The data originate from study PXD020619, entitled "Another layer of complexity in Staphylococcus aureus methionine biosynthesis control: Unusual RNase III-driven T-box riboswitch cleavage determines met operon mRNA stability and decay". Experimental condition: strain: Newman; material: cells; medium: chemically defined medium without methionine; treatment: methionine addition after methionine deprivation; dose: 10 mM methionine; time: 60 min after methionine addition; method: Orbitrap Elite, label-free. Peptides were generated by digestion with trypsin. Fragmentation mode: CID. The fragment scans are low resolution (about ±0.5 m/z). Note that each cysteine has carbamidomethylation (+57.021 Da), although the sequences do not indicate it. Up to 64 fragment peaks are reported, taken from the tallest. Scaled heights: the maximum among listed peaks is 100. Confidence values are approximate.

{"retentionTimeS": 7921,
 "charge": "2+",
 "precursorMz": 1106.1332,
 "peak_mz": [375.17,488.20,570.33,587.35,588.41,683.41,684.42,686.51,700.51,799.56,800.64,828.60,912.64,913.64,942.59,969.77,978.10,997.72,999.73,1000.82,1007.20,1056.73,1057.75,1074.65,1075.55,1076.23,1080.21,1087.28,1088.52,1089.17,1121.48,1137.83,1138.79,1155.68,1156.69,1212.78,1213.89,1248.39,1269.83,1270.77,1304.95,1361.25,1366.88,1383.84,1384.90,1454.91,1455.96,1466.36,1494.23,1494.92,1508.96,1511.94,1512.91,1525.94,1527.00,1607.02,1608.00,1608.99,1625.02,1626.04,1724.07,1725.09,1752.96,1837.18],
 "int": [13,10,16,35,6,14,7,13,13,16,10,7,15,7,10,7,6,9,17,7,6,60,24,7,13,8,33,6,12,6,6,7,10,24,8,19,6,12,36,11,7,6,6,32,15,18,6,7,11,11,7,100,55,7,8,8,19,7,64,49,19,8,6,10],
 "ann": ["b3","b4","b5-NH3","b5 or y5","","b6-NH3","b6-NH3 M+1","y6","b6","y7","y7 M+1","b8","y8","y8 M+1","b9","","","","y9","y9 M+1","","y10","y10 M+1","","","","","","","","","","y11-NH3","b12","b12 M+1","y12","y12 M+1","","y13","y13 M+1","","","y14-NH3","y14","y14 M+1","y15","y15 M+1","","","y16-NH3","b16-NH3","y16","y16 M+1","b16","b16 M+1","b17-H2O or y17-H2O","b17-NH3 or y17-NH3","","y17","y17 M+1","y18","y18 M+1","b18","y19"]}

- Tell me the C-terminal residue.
  It is lysine (K).

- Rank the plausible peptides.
  M(ox)NILVIGANGGVGSLLVQQLAK (99%)

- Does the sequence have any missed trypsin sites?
  Count: 0.